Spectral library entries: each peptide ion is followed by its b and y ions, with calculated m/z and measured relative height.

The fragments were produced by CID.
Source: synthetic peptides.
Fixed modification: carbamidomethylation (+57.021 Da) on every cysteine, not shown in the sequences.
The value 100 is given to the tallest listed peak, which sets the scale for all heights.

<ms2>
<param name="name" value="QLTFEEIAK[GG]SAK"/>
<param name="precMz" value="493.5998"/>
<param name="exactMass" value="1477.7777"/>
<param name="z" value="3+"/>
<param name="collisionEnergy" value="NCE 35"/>
<mz_array>147.113 218.150 242.150 274.164 305.182 309.682 343.198 366.224 430.745 547.320 568.801 587.809 618.357 619.309 631.325 666.843 675.867 731.441 748.351 861.435 932.472 989.526</mz_array>
<intensity_array>3 4 7 7 16 11 3 22 14 27 17 21 100 62 7 4 5 88 10 7 2 2</intensity_array>
<label>"y1" "y2" "b2" "y4^2" "y3" "y5^2" "b3" "y6^2" "y7^2" "y4" "y9^2" "b9^2" "y5" "b5" "b10^2" "b11^2" "y11^2" "y6" "b6" "b7" "b8" "y8"</label>
</ms2>

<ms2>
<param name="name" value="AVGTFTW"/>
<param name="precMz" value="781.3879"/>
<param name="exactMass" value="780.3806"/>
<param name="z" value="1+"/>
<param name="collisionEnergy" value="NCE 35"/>
<mz_array>306.145 329.182 453.213 476.250 554.261 577.298 611.282 710.351</mz_array>
<intensity_array>23 7 32 70 16 100 45 16</intensity_array>
<label>"y2" "b4" "y3" "b5" "y4" "b6" "y5" "y6"</label>
</ms2>

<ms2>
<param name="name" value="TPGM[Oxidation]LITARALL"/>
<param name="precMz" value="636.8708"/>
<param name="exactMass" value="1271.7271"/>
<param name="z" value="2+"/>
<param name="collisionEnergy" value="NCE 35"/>
<mz_array>199.108 245.186 256.129 403.165 472.324 479.263 509.310 514.781 516.249 537.821 543.361 571.324 586.347 629.333 644.409 730.380 757.493 801.417 870.577 957.519 1017.612 1028.556 1074.634</mz_array>
<intensity_array>3 3 5 13 24 24 3 71 16 8 24 100 47 5 66 5 63 5 45 8 8 13 18</intensity_array>
<label>"b2" "y2" "b3" "b4" "y4" "b9^2" "y9^2" "b10^2" "b5" "y10^2" "y5" "b11^2" "y11^2" "b6" "y6" "b7" "y7" "b8" "y8" "b9" "y9" "b10" "y10"</label>
</ms2>

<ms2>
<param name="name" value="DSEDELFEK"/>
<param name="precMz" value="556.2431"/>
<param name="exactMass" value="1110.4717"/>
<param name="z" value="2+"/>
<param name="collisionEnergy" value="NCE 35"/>
<mz_array>203.066 268.658 276.155 332.109 423.224 447.136 455.214 498.730 536.308 576.178 665.350 689.262 780.377 836.331 909.420 965.373</mz_array>
<intensity_array>18 1 22 6 64 17 10 11 31 12 28 27 100 21 80 24</intensity_array>
<label>"b2" "y4^2" "y2" "b3" "y3" "b4" "y7^2" "y8^2" "y4" "b5" "y5" "b6" "y6" "b7" "y7" "b8"</label>
</ms2>

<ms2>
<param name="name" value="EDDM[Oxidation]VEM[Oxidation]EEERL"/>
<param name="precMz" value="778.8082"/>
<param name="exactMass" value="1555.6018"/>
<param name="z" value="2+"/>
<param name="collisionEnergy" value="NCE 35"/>
<mz_array>288.203 360.104 417.246 507.139 525.742 546.288 599.260 606.208 656.773 675.331 713.261 714.287 735.250 822.366 882.286 951.409 1011.328 1050.477 1140.371 1197.513 1269.413</mz_array>
<intensity_array>21 2 26 6 2 31 8 12 12 38 49 15 14 62 7 100 6 31 11 3 9</intensity_array>
<label>"y2" "b3" "y3" "b4" "y8^2" "y4" "y9^2" "b5" "y10^2" "y5" "b11^2" "y11^2" "b6" "y6" "b7" "y7" "b8" "y8" "b9" "y9" "b10"</label>
</ms2>

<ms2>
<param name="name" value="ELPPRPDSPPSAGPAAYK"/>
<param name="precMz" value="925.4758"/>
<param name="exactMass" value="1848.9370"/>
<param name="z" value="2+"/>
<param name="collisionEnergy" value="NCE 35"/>
<mz_array>310.176 381.213 549.303 593.341 606.325 677.362 707.360 735.373 755.886 770.891 804.412 805.420 852.423 861.446 892.452 958.499 989.505 1045.531 1173.590 1244.627 1257.611 1301.648 1469.738 1510.765 1540.775 1703.839</mz_array>
<intensity_array>3 3 5 3 12 7 3 7 2 8 100 67 10 65 15 15 2 70 3 10 7 7 7 3 8 3</intensity_array>
<label>"y2" "y3" "y5" "b5" "y6" "y7" "y14^2" "b15^2" "y15^2" "b16^2" "y16^2" "b7" "b17^2" "y9" "b8" "y10" "b9" "y11" "b11" "b12" "y13" "b13" "b15" "y15" "b16" "b17"</label>
</ms2>

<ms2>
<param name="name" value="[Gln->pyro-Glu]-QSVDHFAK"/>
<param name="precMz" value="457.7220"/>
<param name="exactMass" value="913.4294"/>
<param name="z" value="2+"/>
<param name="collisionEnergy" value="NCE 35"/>
<mz_array>147.113 199.071 218.150 251.642 275.616 298.140 309.156 349.151 358.690 365.218 384.669 402.206 413.167 502.277 550.226 617.304 697.294 716.373 768.331</mz_array>
<intensity_array>10 1 12 15 1 5 50 5 10 50 2 3 6 23 43 100 16 2 25</intensity_array>
<label>"y1" "b2" "y2" "y4^2" "b5^2" "b3" "y5^2" "b6^2" "y6^2" "y3" "b7^2" "y7^2" "b4" "y4" "b5" "y5" "b6" "y6" "b7"</label>
</ms2>

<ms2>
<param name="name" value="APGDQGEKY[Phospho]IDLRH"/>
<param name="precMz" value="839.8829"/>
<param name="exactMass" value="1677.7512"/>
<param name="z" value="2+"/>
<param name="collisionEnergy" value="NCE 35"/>
<mz_array>312.178 341.146 392.185 425.262 469.204 540.289 577.274 605.784 653.373 655.268 669.814 684.298 727.327 755.838 762.348 783.363 804.364 896.403 1024.498 1026.393 1139.477 1210.562 1254.504 1367.588 1510.669</mz_array>
<intensity_array>1 1 1 39 1 3 1 1 3 4 7 1 8 100 21 4 10 7 6 1 3 4 35 2 1</intensity_array>
<label>"y2" "b4" "b8^2" "y3" "b5" "y4" "y8^2" "y9^2" "y5" "b7" "y10^2" "b12^2" "y11^2" "y12^2" "b13^2" "b8" "y13^2" "y6" "y7" "b9" "b10" "y9" "b11" "b12" "y12"</label>
</ms2>